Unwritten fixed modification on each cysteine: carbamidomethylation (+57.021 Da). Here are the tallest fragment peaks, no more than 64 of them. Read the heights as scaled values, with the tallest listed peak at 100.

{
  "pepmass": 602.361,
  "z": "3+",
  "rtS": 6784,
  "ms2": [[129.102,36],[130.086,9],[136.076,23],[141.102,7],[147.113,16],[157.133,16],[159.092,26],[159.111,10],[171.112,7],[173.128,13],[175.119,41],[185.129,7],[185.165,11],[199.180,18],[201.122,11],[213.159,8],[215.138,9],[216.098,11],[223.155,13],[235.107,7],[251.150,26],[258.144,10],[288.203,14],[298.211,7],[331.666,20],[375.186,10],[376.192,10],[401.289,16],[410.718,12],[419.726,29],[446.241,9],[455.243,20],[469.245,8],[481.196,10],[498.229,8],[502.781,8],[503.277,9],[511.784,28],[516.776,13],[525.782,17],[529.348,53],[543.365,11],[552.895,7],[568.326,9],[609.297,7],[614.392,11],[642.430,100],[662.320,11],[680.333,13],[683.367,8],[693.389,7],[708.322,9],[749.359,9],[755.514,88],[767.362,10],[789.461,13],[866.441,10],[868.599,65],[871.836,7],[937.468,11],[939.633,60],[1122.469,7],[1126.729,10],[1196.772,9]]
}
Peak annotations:
175.119 → y1 +R
288.203 → y2 +I
401.289 → y3 +L
529.348 → y4 +Q
642.430 → y5 +L
755.514 → y6 +L
868.599 → y7 +L
939.633 → y8 +A
1196.772 → y11 +ASV
251.150 → b2 +HL
481.196 → b4 +DD
609.297 → b5 +K
680.333 → b6 +A
767.362 → b7 +S
866.441 → b8 +V
937.468 → b9 +A
469.245 → b9^2
525.782 → b10^2 +L
662.320 → b6-18
331.666 → b6-18^2
749.359 → b7-18
375.186 → b7-18^2
516.776 → b10-18^2
223.155 → a2
157.133 → int AL-28
171.112 → int VA
185.129 → int AL
258.144 → int ASV
298.211 → int ALL
Potential peptides:
  HLDDKASVALLLQLIR (confident, 99%)
PTMs: none
Molecular formula: C81H141N23O23
Theoretical neutral mass: 1804.0571 Da
Share of listed intensity explained: 60%
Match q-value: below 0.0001
Source protein: Endoglucanase (BATR1942_02720, A0ABM5LUB2)
Order taken from the database: H1-L2

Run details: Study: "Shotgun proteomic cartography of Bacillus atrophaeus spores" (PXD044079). Material from Bacillus atrophaeus ATCC 9372 was analysed. The digest was prepared with trypsin. For these measurements the instrument was Q Exactive HF.